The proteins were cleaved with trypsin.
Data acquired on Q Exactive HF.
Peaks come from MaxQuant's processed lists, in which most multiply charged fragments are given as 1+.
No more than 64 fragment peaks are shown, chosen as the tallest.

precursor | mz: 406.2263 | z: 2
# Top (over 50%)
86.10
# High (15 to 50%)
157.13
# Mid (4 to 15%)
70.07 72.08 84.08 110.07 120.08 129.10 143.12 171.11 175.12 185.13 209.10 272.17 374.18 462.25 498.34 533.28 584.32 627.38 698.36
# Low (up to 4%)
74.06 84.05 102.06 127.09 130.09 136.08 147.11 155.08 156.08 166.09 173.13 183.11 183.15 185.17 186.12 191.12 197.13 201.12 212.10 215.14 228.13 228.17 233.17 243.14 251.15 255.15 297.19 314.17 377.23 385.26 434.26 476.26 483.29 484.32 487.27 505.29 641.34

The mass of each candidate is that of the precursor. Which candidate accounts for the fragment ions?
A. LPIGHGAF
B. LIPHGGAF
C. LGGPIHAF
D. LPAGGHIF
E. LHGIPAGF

LGGPIHAF, candidate C.

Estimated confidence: almost certain
Ions assigned:
166.09  y1
374.18  y3
487.27  y4
584.32  y5
641.34  y6
698.36  y7
171.11  b2
228.13  b3
143.12  a2
127.09  GP-CO internal
155.08  GP internal
209.10  HA internal
212.10  GGP internal
251.15  IH internal
70.07  imm(P)
86.10  imm(L/I)
110.07  imm(H)
120.08  imm(F)